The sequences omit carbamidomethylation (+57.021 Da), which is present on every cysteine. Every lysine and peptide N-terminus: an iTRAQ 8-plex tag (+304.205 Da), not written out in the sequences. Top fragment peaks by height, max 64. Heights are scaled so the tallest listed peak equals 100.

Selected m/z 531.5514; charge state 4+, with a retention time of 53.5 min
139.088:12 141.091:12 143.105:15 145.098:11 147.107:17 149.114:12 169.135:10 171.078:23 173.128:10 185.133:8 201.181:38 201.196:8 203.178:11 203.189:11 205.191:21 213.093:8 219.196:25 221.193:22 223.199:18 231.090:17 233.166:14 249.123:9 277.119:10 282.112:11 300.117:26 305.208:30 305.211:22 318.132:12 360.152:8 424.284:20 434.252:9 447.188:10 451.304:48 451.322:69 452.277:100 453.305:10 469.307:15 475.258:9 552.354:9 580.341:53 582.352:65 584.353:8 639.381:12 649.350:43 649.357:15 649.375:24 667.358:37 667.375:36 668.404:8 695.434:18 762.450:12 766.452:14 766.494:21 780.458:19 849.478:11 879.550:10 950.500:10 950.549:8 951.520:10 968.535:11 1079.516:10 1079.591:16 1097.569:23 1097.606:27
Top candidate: FQSISTEFLALMK
Estimated confidence: 99%
Mass error: -9.1 ppm
Explained intensity: 47%
From protein: AAA+ ATPase domain-containing protein (DYNC1H1, A0ABI7XU61)
Location: 1568-1580
Species: Felis catus
Observed mass: 2122.176 Da
Fragment matches: y1+ at 451.322, y2+ at 582.352, y3+ at 695.434, y4+ at 766.494, y5+ at 879.550, b1+ at 452.277, b2+ at 580.341, b3+ at 667.375, b4+ at 780.458, b6+ at 968.535, b7+ at 1097.569, b3-H2O+ at 649.357, b4-H2O+ at 762.450, b5-H2O+ at 849.478, b6-NH3+ at 951.520, a1+ at 424.284, a2+ at 552.354, a3+ at 639.381, int. EF-CO at 249.123, int. EF at 277.119, int. STE-H2O at 300.117, int. STE at 318.132, tag ion at 305.211

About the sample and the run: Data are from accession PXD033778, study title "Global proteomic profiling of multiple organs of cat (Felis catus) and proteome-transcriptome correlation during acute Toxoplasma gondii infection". Sample organism: Felis catus. Tissue lysed in urea/thiourea, trypsin digestion, 8-plex iTRAQ labelling, SCX into 20 fractions, nanoLC on C18, TripleTOF 5600 data-dependent acquisition. For digestion, trypsin was used. Mass spectrometer used: TripleTOF 5600.